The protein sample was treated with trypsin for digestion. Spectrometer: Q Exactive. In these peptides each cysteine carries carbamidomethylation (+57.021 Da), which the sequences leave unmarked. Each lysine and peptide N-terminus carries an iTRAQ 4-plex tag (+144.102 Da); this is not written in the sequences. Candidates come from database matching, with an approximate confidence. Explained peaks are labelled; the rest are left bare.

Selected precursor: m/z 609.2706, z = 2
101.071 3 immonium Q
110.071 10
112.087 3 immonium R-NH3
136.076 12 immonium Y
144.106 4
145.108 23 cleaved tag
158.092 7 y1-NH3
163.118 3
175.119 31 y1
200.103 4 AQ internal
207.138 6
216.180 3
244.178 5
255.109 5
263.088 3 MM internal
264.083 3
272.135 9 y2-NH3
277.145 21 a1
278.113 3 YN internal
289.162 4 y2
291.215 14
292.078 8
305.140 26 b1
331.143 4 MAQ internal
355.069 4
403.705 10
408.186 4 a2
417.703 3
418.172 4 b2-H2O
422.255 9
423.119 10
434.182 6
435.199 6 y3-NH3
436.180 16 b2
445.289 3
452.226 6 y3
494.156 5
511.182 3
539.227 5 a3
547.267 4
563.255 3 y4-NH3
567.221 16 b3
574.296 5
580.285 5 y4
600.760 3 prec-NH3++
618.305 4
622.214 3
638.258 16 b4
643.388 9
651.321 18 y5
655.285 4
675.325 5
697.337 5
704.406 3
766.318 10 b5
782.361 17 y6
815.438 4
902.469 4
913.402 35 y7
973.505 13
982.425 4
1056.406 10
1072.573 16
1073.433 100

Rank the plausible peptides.
CMMAQYNR, probability 0.99

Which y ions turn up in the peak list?
y1, y2, y3, y4, y5, y6 and y7.

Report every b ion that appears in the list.
b1, b2, b3, b4 and b5.

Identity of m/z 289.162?
The signal at m/z 289.162 corresponds to y2, namely the last 2 residues (NR), charge 1+.

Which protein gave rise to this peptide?
Stress-induced-phosphoprotein 1 (Stip1, Q60864), residues 471 to 478.